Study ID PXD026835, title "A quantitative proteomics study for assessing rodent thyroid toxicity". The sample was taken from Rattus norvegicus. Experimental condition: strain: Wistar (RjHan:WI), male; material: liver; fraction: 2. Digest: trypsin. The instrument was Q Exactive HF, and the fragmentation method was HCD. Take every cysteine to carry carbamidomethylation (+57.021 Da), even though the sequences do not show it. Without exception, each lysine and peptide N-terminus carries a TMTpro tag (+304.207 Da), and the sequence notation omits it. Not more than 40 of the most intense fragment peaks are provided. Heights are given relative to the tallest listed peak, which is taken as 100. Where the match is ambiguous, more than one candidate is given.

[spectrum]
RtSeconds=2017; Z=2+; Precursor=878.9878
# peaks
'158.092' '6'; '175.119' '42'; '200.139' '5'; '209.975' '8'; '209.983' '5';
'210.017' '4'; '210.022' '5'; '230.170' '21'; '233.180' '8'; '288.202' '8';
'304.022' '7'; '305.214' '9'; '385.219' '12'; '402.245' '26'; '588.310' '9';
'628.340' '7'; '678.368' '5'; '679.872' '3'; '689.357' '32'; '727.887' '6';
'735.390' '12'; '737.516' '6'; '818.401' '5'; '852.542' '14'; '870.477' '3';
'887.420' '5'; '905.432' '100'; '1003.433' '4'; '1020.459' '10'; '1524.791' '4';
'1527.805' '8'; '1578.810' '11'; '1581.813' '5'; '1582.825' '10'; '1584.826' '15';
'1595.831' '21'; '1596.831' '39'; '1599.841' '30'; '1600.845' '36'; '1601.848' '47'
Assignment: KDSETGENIR
Confidence in the match: almost certain, 99%
Modifications: only the fixed ones
Theoretical neutral mass: 1755.9612 Da
Matched intensity: 50%
Source protein: Stress-70 protein, mitochondrial (Hspa9, P48721)
Protein positions: 625-634
Neutral mass: 1755.961 Da
What each peak is:
158.092	y_1-NH3
175.119	y_1
288.202	y_2
305.214	tag ion
385.219	y_3-NH3
402.245	y_3
588.310	y_5
678.368	b_7 2+
689.357	y_6
735.390	b_8 2+
737.516	b_1
818.401	y_7
852.542	b_2
870.477	prec-NH3 2+
887.420	y_8-H2O
905.432	y_8
1003.433	y_9-NH3
1020.459	y_9